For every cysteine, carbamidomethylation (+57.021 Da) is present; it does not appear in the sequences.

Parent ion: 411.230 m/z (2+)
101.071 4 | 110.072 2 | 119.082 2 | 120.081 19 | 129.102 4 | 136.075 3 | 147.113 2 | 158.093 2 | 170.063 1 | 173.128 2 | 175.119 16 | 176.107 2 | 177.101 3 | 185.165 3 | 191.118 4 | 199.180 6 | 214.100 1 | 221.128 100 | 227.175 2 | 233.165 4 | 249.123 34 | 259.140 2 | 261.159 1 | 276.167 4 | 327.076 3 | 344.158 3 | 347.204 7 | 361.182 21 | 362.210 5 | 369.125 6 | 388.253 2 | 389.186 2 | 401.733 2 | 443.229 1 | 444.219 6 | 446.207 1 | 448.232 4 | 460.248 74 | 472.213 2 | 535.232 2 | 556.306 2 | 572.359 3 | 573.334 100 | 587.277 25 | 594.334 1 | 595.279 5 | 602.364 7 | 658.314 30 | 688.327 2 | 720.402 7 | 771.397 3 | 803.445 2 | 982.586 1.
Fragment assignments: 221.128 a2 | 573.334 y5 | 460.248 y4 | 249.123 b2 | 361.182 y3 | 120.081 immonium F | 175.119 y1 | 720.402 y6 | 362.210 b3 | 233.165 int(FL-CO) | 344.158 y3-NH3 | 556.306 y5-NH3 | 158.093 y1-NH3 | 261.159 int(FL)
Sequences that fit:
1. TFLVGER (99%)
Modifications: none | Chemical formula: C37H60N10O11 | Theoretical neutral mass: 820.4443 Da | Matched intensity: 70% | Bonds covered: 5 of 6 | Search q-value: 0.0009 | Source protein: Elongation factor 1-gamma (EEF1G, P26641) | Taxon: Homo sapiens | Neutral mass: 820.445 Da

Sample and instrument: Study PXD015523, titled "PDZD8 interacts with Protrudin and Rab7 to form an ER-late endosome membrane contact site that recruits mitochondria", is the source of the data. Organism of origin: Homo sapiens. Conditions of this sample: strain: HCT116; material: cells; treatment: DSP crosslinking; extract: immunoprecipitation, on-bead tryptic digest. Proteins were subjected to digestion with trypsin. The mass spectrometer used for acquisition was Q Exactive Plus. Note that fragments of known charge are reported as if singly charged.